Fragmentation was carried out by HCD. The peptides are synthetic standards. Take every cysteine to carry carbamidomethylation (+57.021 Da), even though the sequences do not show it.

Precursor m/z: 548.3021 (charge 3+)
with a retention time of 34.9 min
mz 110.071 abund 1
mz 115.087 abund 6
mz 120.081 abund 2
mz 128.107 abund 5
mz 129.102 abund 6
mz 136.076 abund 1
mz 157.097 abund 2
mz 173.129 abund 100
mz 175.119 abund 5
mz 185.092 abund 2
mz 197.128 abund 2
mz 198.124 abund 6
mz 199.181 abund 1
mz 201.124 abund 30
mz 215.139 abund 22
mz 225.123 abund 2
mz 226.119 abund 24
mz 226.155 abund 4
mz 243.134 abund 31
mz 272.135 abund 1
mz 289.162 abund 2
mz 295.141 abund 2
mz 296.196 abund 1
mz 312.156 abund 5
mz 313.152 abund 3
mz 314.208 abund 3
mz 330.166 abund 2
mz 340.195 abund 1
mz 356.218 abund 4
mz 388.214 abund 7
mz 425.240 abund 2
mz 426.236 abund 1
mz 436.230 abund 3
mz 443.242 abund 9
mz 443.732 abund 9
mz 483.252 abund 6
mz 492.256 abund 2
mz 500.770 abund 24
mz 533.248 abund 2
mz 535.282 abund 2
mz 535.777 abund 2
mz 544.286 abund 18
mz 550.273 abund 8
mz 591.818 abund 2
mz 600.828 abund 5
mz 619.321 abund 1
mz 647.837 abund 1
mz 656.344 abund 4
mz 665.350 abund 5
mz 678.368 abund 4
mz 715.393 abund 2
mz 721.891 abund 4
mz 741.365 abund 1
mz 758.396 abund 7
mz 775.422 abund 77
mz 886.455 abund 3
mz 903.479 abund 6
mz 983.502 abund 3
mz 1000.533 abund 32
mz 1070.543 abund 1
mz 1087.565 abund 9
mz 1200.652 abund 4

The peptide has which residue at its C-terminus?
Arginine, R.

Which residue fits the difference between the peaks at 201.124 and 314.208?
Gap 113.084: leucine or isoleucine (L/I), residue mass 113.084.

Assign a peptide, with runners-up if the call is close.
SILELSPQPKNFNR (99%)

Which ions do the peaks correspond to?
120.081 = immonium F, 157.097 = internal-SP-CO, 173.129 = a2, 175.119 = y1, 185.092 = internal-SP, 198.124 = internal-PQ-CO, 201.124 = b2, 215.139 = internal-LE-CO, 225.123 = internal-LE-H2O, 226.119 = internal-PQ, 226.155 = internal-PK, 243.134 = internal-LE, 272.135 = y2-NH3, 289.162 = y2, 295.141 = internal-SPQ-H2O, 296.196 = b3-H2O, 312.156 = internal-ELS-H2O, 313.152 = internal-SPQ, 314.208 = b3, 330.166 = internal-ELS, 340.195 = internal-PKN, 356.218 = internal-ILE, 388.214 = y6²⁺, 425.240 = b4-H2O, 426.236 = internal-LSPQ, 436.230 = y3, 443.732 = y7-NH3²⁺, 492.256 = y8-NH3²⁺, 500.770 = y8²⁺, 533.248 = y4-NH3, 535.282 = y9-H2O²⁺, 535.777 = y9-NH3²⁺, 544.286 = y9²⁺, 550.273 = y4, 591.818 = y10-H2O²⁺, 600.828 = y10²⁺, 656.344 = y11-H2O²⁺, 665.350 = y11²⁺, 678.368 = y5, 721.891 = y12²⁺, 758.396 = y6-NH3, 775.422 = y6, 886.455 = y7-NH3, 903.479 = y7, 983.502 = y8-NH3, 1000.533 = y8, 1070.543 = y9-NH3, 1087.565 = y9, 1200.652 = y10